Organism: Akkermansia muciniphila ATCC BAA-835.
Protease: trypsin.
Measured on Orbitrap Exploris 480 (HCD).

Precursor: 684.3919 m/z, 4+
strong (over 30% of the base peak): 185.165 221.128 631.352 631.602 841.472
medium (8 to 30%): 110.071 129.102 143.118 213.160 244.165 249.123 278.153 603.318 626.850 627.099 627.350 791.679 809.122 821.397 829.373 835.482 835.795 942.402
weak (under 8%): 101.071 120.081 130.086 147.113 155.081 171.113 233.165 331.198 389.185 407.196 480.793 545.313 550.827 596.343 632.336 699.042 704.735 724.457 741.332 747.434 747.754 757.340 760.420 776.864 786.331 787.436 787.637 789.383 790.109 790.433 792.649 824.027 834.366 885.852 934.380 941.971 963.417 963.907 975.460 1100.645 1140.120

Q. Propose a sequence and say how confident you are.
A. LVPGQQPERIATLLEEHVKKHSPK 99%

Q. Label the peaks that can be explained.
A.
ion	m/z
y22 4+ isotope	631.602
y22 4+	631.352
y22 3+	841.472
a2	185.165
y1-H2O	129.102
b2	213.160
y21 3+	809.122
H immonium	110.071
y2	244.165
y1	147.113
y18 3+	704.735
y20 3+	790.109
Q immonium	101.071
y8 2+	480.793
y3	331.198
y5	596.343
y19 3+	747.434
y6	724.457
y1-NH3	130.086
y9 2+	545.313
Further peaks fit a co-eluting peptide: TFICSEKEEDAGPTNHWADPVEMK (4+), giving b2 249.123, y2 278.153, y3 407.196, y5 603.318, y7 789.383, y8 975.460